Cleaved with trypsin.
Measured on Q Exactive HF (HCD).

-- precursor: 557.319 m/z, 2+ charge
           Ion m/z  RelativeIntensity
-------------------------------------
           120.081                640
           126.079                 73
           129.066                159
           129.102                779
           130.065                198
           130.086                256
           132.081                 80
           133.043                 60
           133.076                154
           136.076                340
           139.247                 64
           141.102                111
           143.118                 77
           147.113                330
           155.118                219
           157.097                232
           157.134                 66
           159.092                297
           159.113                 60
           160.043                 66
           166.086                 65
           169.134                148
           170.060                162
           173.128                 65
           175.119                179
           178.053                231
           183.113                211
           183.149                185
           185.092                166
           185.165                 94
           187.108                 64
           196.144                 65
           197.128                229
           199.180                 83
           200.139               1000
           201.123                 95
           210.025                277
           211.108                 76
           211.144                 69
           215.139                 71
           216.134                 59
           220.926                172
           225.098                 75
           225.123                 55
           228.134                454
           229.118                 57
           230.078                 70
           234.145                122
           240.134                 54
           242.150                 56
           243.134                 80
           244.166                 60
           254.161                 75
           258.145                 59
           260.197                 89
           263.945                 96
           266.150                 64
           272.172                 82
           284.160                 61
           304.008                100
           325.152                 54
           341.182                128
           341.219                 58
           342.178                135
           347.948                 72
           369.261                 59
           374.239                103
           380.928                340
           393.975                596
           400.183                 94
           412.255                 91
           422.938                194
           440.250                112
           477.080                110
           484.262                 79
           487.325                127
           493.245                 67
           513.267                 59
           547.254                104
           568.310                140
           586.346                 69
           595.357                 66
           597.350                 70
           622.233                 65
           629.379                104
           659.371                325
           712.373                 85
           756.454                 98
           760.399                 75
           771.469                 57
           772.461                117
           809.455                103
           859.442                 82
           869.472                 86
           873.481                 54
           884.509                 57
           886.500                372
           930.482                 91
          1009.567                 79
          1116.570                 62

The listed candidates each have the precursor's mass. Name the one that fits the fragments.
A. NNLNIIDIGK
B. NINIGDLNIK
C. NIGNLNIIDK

Candidate B: NINIGDLNIK.

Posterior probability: 0.99
Peak labels: 147.11 (y1); 260.20 (y2); 374.24 (y3); 487.33 (y4); 659.37 (y6); 772.46 (y7); 886.50 (y8); 228.13 (b2); 342.18 (b3); 129.10 (y1-H2O); 130.09 (y1-NH3); 869.47 (y8-NH3); 211.11 (b2-NH3); 325.15 (b3-NH3); 200.14 (a2); 341.22 (internal INI); 400.18 (internal NIGD)